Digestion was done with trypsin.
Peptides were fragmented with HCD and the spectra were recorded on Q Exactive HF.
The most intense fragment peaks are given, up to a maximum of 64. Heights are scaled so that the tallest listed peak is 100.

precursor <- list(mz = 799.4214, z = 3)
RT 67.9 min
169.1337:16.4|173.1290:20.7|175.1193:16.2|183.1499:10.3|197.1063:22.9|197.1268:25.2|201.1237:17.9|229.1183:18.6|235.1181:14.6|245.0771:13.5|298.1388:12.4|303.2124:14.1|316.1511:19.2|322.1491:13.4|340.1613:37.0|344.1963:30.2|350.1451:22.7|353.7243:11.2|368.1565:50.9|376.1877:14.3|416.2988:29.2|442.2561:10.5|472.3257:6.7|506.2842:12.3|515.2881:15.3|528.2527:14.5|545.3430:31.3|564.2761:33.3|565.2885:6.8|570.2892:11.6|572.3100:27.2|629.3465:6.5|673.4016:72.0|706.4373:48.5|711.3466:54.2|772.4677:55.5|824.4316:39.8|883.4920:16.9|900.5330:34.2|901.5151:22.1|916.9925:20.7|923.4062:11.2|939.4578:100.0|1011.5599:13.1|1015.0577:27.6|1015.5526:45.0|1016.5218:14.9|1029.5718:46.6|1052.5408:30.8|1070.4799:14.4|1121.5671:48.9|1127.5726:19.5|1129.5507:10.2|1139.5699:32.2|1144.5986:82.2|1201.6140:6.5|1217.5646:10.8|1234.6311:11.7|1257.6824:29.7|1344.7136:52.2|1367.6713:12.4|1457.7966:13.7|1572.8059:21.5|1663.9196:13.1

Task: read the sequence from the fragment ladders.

The 3+ precursor at m/z 799.4214 corresponds to a neutral mass of 2395.242 Da.

y series, read from the C-terminus, starting from water plus a proton (19.018):
y2 303.2124: +284.1946 = a mass that would fit K + R
y3 416.2988: +113.0864 = L/I
y4 545.3430: +129.0442 = E
y5 673.4016: +128.0586 = Q
y6 772.4677: +99.0661 = V
y7 900.5330: +128.0653 = Q
y8 1029.5718: +129.0388 = E
y9 1144.5986: +115.0268 = D
y10 1257.6824: +113.0838 = L/I
y11 1344.7136: +87.0312 = S
y12 1457.7966: +113.0830 = L/I
y13 1572.8059: +115.0093 = D
Whole peptide (MH+) minus the last y ion: 823.44 = unidentified residues

b series, reading in from the N-terminus, initial value a proton (1.007):
b ion 368.1565: +367.1492 = unidentified residues
b ion 564.2761: +196.1196 = a mass that would fit P + V
b ion 711.3466: +147.0705 = F
b ion 824.4316: +113.0850 = L/I
b ion 939.4578: +115.0262 = D
b ion 1052.5408: +113.0830 = L/I
b ion 1139.5699: +87.0291 = S
b ion 1367.6713: +228.1014 = a mass that would fit D + L/I, or E + V, or M + P, or N + N

Putting the steps together: (367.1492 Da)(196.1196 Da)FLDLSLDEQVQEL(284.1946 Da). This is not a full sequence. Each L may be isoleucine.

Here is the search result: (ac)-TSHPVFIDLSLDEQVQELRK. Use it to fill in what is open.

Gap 367.1492 -> (ac)-TSH (367.149)
Gap 196.1196 -> PV (196.121)
Gap 284.1946 -> RK (284.196)
Total: 2395.238 Da calculated, 2395.242 Da from the precursor.

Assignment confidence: 99%
Assigned peaks:
169.1337	int PV-CO
173.1290	int LS-CO
197.1268	int PV
201.1237	int LS
229.1183	int ID
235.1181	int HP
245.0771	int DE
298.1388	int DLS-H2O
303.2124	y2
316.1511	int DLS
322.1491	int SHP
340.1613	a3
344.1963	int PVF
350.1451	b3-H2O
368.1565	b3
376.1877	int FID
416.2988	y3
442.2561	y7-NH3 2+
506.2842	y8-H2O 2+
515.2881	y8 2+
545.3430	y4
564.2761	b5
570.2892	b10 2+
572.3100	int PVFID
629.3465	y10 2+
673.4016	y5
711.3466	b6
772.4677	y6
824.4316	b7
883.4920	y7-NH3
900.5330	y7
916.9925	y15 2+
939.4578	b8
1011.5599	y8-H2O
1015.0577	y17 2+
1015.5526	y17 2+ M+1
1029.5718	y8
1052.5408	b9
1121.5671	b10-H2O
1127.5726	y9-NH3
1139.5699	b10
1144.5986	y9
1257.6824	y10
1344.7136	y11
1367.6713	b12
1457.7966	y12
1572.8059	y13